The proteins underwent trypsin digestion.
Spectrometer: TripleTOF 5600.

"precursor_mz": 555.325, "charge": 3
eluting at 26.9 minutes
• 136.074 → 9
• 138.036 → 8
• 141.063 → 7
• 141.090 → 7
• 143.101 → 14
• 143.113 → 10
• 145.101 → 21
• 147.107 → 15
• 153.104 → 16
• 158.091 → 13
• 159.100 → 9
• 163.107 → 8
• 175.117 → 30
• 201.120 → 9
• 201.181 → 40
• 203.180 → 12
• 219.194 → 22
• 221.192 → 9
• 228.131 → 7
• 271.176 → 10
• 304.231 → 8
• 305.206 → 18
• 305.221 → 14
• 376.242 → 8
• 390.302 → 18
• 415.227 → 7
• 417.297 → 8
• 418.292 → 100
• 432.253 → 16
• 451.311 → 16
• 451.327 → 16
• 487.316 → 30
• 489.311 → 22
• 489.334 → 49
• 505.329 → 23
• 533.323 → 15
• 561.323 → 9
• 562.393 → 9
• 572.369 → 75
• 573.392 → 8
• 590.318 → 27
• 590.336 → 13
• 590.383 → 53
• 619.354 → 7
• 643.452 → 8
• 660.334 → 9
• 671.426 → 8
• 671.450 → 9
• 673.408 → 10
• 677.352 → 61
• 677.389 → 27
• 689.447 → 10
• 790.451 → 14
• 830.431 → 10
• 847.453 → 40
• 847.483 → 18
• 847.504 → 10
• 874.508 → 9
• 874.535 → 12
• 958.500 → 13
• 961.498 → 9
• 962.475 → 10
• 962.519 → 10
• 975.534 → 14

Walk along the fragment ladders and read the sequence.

The precursor m/z of 555.325 at charge 3+ translates to a neutral mass of 1662.953 Da.

The y-ion series, read from the C-terminus, with a start of 19.018 (water plus a proton):
y1 175.117: +156.099 = R
y(n) 432.253: +257.136 = a gap that fits A + W, or R + T (order open)
y(n) 590.318: +158.065 = a gap that fits A + S, or G + T (order open)
y(n) 677.352: +87.034 = S
y(n) 790.451: +113.099 = L/I
y(n) 847.453: +57.002 = G
Intact peptide (MH+) less the final y ion: 816.51 = an unread stretch

Start at 1.007 (a proton) and follow the b series from the N-terminus:
b1 418.292: +417.285 = L/I with the terminal +304.21
b2 489.334: +71.042 = A
b3 590.383: +101.049 = T
b4 689.447: +99.064 = V
b6 874.535: +185.088 = a gap that fits A + N, or G + Q (order open)

Given the precursor mass, the b ion at 689.447 and the y ion at 847.453 break bonds that are 128.07 apart: Q

Reading, N- to C-terminus: [iTRAQ8plex]-LATVQGLS(158.065 Da)(257.136 Da)R (unresolved stretches are given as masses). Mass does not tell L from I, so L stands for either.

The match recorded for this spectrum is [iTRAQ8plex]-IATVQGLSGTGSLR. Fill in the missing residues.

GT accounts for the 158.065 gap (calc. 158.069).
GSL accounts for the 257.136 gap (calc. 257.138).
The whole peptide comes to 1662.957 Da, against 1662.953 measured.

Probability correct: 0.99
Fragment ions:
| m/z | ion |
|---|---|
| 175.117 | y1 |
| 432.253 | y4 |
| 590.318 | y6 |
| 677.352 | y7 |
| 790.451 | y8 |
| 847.453 | y9 |
| 975.534 | y10 |
| 418.292 | b1 |
| 489.334 | b2 |
| 590.383 | b3 |
| 689.447 | b4 |
| 874.535 | b6 |
| 158.091 | y1-17 |
| 271.176 | y2-17 |
| 415.227 | y4-17 |
| 660.334 | y7-17 |
| 830.431 | y9-17 |
| 958.500 | y10-17 |
| 572.369 | b3-18 |
| 671.450 | b4-18 |
| 390.302 | a1 |
| 562.393 | a3 |
| 201.120 | int. TV |
| 228.131 | int. VQ |